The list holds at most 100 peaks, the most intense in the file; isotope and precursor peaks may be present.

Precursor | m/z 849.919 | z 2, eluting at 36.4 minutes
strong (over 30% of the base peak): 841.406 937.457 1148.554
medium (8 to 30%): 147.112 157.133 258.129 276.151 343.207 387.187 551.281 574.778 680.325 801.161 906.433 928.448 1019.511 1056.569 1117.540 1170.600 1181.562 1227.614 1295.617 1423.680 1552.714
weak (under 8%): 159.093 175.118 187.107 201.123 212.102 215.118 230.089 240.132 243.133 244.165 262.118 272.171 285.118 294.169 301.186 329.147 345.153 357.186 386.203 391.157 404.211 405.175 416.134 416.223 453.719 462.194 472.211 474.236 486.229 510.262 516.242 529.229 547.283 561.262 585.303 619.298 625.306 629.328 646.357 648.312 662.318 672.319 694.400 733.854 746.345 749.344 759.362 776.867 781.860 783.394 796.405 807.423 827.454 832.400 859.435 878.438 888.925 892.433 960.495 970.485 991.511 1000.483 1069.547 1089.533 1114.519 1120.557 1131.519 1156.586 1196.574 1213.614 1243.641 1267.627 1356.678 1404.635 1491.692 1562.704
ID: RAEEVSSFIEFQEK (near certain)
PTMs: none | Explained intensity: 46% | Backbone bonds with an ion: 11 of 13 | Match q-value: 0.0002
Identified fragments:
147.112 y1
187.107 int VS
243.133 int IE
276.151 y2
357.186 b3
386.203 y3-H2O
387.187 y3-NH3
404.211 y3
405.175 int EFQ
453.719 b8++
486.229 b4
510.262 b9++
551.281 y4
574.778 b10++
585.303 b5
648.312 b11++
662.318 y5-H2O
672.319 b6
680.325 y5
759.362 b7
776.867 b13++
841.406 p-NH3++
878.438 a8
906.433 b8
991.511 a9
1019.511 b9
1114.519 y9
1120.557 a10
1131.519 b10-NH3
1148.554 b10
1196.574 y10-NH3
1213.614 y10
1267.627 a11
1295.617 b11
1423.680 b12
1552.714 b13
Likely co-fragmented peptide: DVQEASVYEGYTLPK (2+, m/z 849.91): y2 244.165, y7 807.423, y8 970.485, y9 1069.547, y10 1156.586, y11 1227.614

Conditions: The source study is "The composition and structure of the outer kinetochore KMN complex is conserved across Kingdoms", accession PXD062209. Sampled organism(s): Arabidopsis thaliana. Conditions of this sample: material: cell suspension culture; extract: GSrhino affinity purification, on-bead digest. The proteins were cleaved with trypsin. Instrument = Q Exactive.